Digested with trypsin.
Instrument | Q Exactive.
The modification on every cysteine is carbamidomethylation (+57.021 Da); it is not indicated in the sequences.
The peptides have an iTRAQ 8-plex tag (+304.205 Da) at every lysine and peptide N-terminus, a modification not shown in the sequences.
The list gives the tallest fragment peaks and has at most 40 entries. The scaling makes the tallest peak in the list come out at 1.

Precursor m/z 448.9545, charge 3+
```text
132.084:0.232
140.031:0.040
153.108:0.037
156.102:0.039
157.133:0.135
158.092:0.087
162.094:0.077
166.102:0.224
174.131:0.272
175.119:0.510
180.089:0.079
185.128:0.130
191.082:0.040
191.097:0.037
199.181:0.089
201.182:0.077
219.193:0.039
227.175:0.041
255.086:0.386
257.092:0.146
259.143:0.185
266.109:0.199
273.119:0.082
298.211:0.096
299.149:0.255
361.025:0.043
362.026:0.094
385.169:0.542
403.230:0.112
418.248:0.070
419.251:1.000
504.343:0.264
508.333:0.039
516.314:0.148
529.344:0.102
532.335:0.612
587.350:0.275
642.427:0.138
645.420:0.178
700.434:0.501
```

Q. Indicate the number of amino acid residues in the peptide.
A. It has 9 residues.

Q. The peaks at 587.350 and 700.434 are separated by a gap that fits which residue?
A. The spacing of 113.084 matches leucine or isoleucine (L/I), whose residue mass is 113.084.

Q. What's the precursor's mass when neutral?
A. Take the m/z, subtract 1.00728, multiply what remains by 3, and you get 1343.842 Da.

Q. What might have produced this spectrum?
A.
1) NIIIALIDR (0.99)

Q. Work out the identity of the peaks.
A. 157.13 internal IA-CO, 158.09 y(1)-NH3, 175.12 y(1), 185.13 internal IA, 199.18 internal II-CO, 227.18 internal II, 273.12 y(2)-NH3, 298.21 internal IIA, 403.23 y(3), 419.25 b(1), 504.34 a(2), 516.31 y(4), 532.34 b(2), 587.35 y(5), 645.42 b(3), 700.43 y(6)

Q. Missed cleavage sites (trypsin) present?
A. Zero missed sites.

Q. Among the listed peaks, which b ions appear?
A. b1, b2 and b3.